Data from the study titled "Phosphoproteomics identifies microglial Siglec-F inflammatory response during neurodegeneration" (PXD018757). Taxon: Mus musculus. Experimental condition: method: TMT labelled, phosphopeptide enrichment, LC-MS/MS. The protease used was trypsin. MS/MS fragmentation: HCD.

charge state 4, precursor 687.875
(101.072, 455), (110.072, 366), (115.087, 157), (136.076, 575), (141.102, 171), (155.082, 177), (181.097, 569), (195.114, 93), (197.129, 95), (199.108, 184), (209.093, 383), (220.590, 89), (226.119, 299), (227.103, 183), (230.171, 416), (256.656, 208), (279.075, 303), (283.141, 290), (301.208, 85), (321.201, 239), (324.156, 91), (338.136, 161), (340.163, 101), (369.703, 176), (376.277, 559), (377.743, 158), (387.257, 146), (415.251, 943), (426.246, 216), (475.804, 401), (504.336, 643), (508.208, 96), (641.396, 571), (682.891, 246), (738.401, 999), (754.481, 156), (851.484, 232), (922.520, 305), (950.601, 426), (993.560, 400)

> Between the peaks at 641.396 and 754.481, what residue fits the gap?
The distance between the peaks is 113.085, which fits the residue mass of leucine or isoleucine (L/I), 113.084.

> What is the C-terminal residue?
Lysine (K).

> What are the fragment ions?
y1 +K[+229.1629] 376.277
y2 +Q 504.336
y3 +H 641.396
y3(2+) 321.201
y4 +L 754.481
y4(2+) 377.743
y6 +PV 950.601
y6(2+) 475.804
y10(2+) 682.891
b2 +[+229.1629]-GQ 415.251
b5 +PPE 738.401
b6 +L 851.484
b7 +A 922.520
b8 +A 993.560
a2 387.257
int(TP-H2O) 181.097
int(PP) 195.114
int(PV) 197.129
int(TP) 199.108
int(PE-H2O) 209.093
int(QP) 226.119
int(PE) 227.103
int(PT[+79.9663]) 279.075
int(PPE) 324.156
imm Q 101.072
imm H 110.072
cleaved tag 230.171

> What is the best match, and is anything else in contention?
1) [+229.1629]-GQPPELAALPT[+79.9663]PESTPVLHQK[+229.1629]: strong, 90%
2) [+229.1629]-GQPPELAALPTPEST[+79.9663]PVLHQK[+229.1629]: very weak, 5%